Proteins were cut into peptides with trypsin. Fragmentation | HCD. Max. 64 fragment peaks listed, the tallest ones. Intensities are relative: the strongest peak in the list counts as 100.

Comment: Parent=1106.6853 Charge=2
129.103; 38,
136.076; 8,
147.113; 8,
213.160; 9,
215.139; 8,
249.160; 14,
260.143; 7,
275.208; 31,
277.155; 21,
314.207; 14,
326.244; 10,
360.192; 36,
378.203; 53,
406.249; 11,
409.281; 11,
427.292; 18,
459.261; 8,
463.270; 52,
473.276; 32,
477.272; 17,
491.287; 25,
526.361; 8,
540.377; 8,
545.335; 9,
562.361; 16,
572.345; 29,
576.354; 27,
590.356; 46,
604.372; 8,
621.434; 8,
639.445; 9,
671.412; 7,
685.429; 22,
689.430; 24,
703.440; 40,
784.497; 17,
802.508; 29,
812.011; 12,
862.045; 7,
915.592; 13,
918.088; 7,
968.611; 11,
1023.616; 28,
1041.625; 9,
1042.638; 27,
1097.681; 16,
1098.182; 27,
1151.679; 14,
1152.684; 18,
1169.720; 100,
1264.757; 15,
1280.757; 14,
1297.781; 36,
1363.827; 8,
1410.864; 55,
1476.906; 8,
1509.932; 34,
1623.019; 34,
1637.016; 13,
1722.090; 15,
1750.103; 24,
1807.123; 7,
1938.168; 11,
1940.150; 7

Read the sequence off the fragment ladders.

The precursor's neutral mass is 2211.356 Da, given m/z 1106.6853 and charge 2+.

y series (read from the C-terminus; start 19.018, water plus a proton):
y1 147.113: +128.095 = K
y2 275.208: +128.095 = K
y3 406.249: +131.041 = M
y4 463.270: +57.021 = G
y5 576.354: +113.084 = L/I
y(n) 1169.720: +593.366 = residues left unassigned
y(n) 1297.781: +128.061 = Q
y(n) 1410.864: +113.083 = L/I
y(n) 1509.932: +99.068 = V
y(n) 1623.019: +113.087 = L/I
y(n) 1722.090: +99.071 = V
Beyond the last y ion, up to the whole peptide (MH+): 490.27 = residues left unassigned

From the N-terminus, the b series, with one proton (1.007) as its origin:
b2 277.155: +276.148 = a gap (could be L/I + Y, in either order)
b3 378.203: +101.048 = T
b4 491.287: +113.084 = L/I
b5 590.356: +99.069 = V
b6 703.440: +113.084 = L/I
b7 802.508: +99.068 = V
b8 915.592: +113.084 = L/I
b(n) 1637.016: +721.424 = residues left unassigned
b(n) 1750.103: +113.087 = L/I
b(n) 1807.123: +57.020 = G
b(n) 1938.168: +131.045 = M
What is left from the last b ion to MH+ less water: 256.18 = a mass that would fit K + K

Reading, N- to C-terminus: {276.148}TLVLVLQ{593.366}LGMKK (unresolved stretches are given as masses). I and L are not distinguished.

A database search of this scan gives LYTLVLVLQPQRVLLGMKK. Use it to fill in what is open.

276.148 Da is LY, whose residues add up to 276.147.
593.366 Da is PQRVL, whose residues add up to 593.365.
The whole peptide comes to 2211.354 Da, against 2211.356 measured.

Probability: 99%
Assigned peaks: y(1) (147.11), y(2) (275.21), y(3) (406.25), y(4) (463.27), y(5) (576.35), y(10) (1169.72), y(11) (1297.78), y(12) (1410.86), y(13) (1509.93), y(14) (1623.02), y(14)²⁺ (812.01), y(15) (1722.09), y(16)²⁺ (918.09), y(17)²⁺ (968.61), b(2) (277.16), b(3) (378.20), b(4) (491.29), b(5) (590.36), b(6) (703.44), b(7) (802.51), b(8) (915.59), b(14) (1637.02), b(15) (1750.10), b(16) (1807.12), b(17) (1938.17), y(1)-H2O (129.10), y(10)-NH3 (1152.68), y(11)-NH3 (1280.76), y(18)-NH3²⁺ (1041.63), b(3)-H2O (360.19), b(4)-H2O (473.28), b(5)-H2O (572.35), b(6)-H2O (685.43), b(7)-H2O (784.50), a(2) (249.16), a(5) (562.36), precursor-H2O²⁺ (1097.68), precursor-NH3²⁺ (1098.18), int(LV) (213.16), int(TL) (215.14), int(MK) (260.14), int(TLV) (314.21), int(LVL) (326.24), int(TLVL) (427.29), int(YTLV) (477.27), imm. Y (136.08)